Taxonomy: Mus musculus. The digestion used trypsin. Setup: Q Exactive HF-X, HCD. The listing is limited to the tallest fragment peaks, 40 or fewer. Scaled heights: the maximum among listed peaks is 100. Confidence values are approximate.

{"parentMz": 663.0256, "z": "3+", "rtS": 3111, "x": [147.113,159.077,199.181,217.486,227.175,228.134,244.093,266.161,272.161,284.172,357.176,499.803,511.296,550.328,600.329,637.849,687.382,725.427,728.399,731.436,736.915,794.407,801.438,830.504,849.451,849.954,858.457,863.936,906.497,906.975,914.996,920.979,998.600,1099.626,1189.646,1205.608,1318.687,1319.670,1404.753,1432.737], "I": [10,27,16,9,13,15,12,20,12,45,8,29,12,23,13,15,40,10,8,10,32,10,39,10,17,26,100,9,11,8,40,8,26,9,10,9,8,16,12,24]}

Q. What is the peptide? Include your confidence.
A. SAINEVVTREYTINIHK (0.99)

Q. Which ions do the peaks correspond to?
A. 147.113 y1; 159.077 b2; 228.134 int IN; 244.093 int NE; 266.161 y2-H2O; 272.161 b3; 284.172 y2; 357.176 int INE; 511.296 y4; 637.849 y10^2+; 687.382 y11^2+; 725.427 y6; 728.399 y12-NH3^2+; 736.915 y12^2+; 801.438 y13^2+; 849.451 y14-H2O^2+; 849.954 y14-NH3^2+; 858.457 y14^2+; 906.497 y15-NH3^2+; 914.996 y15^2+; 920.979 b16^2+